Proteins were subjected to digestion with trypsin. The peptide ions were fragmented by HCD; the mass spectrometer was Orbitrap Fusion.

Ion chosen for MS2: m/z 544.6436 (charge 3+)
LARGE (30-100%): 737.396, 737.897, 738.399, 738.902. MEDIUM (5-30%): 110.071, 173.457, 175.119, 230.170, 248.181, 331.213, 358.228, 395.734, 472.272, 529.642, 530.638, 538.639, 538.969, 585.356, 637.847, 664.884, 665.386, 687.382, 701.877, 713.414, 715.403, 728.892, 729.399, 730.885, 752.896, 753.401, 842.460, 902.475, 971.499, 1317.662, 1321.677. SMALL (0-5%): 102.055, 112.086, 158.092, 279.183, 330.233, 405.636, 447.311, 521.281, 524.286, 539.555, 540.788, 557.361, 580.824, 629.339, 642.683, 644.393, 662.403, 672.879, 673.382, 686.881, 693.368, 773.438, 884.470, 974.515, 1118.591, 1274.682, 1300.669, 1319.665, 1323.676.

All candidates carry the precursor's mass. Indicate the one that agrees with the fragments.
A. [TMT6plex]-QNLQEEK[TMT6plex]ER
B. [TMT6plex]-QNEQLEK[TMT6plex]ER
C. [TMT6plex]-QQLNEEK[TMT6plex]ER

A

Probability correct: 99%
Peak identities: {"Imm-E": 102.055, "Imm-R-17": 112.086, "y1-17": 158.092, "y1": 175.119, "tag ion": 230.170, "a1": 330.233, "y3^2": 331.213, "b1": 358.228, "y4^2": 395.734, "b2": 472.272, "y6^2": 524.286, "prec-18^3": 538.639, "prec-17^3": 538.969, "a3": 557.361, "y7^2": 580.824, "b3": 585.356, "y8-17^2": 629.339, "y8^2": 637.847, "y3-17": 644.393, "b7^2": 664.884, "b7^2+i": 665.386, "b4": 713.414, "b8^2": 729.399, "y4-17": 773.438, "b5": 842.460, "y5-17": 902.475, "b6": 971.499, "y8": 1274.682}